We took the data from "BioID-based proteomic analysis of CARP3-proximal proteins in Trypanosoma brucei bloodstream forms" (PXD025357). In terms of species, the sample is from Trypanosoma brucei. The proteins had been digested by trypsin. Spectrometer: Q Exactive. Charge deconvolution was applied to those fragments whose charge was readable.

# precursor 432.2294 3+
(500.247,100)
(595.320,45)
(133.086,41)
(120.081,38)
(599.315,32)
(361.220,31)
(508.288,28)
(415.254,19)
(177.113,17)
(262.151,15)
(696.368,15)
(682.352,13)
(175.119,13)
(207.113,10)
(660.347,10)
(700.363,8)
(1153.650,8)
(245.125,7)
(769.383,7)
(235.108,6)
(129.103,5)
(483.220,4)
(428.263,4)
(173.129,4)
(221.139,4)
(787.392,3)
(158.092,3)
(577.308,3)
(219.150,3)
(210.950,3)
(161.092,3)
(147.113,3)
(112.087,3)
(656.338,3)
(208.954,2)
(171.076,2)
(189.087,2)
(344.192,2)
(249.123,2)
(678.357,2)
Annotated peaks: 112.087 -> Imm-R-NH3 | 120.081 -> Imm-F | 158.092 -> y1-NH3 | 161.092 -> int TS-CO | 171.076 -> int TS-H2O | 175.119 -> y1 | 189.087 -> int TS | 207.113 -> int SF-CO | 235.108 -> int SF | 245.125 -> y2-NH3 | 262.151 -> y2 | 344.192 -> y3-NH3 | 361.220 -> y3 | 483.220 -> b4-NH3 | 500.247 -> b4 | 508.288 -> y4 | 577.308 -> y5-H2O | 595.320 -> y5 | 599.315 -> b5 | 678.357 -> y6-H2O | 682.352 -> b6-H2O | 696.368 -> y6 | 700.363 -> b6 | 769.383 -> b7-H2O | 787.392 -> b7
Candidate sequences:
* RIDDVTSFVSR: 99%
Mods: none
Elemental formula: C55H91N17O19
Precursor error: -1.0 ppm
Matched intensity: 76%
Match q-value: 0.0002
Stretches of unproven order: R1-D4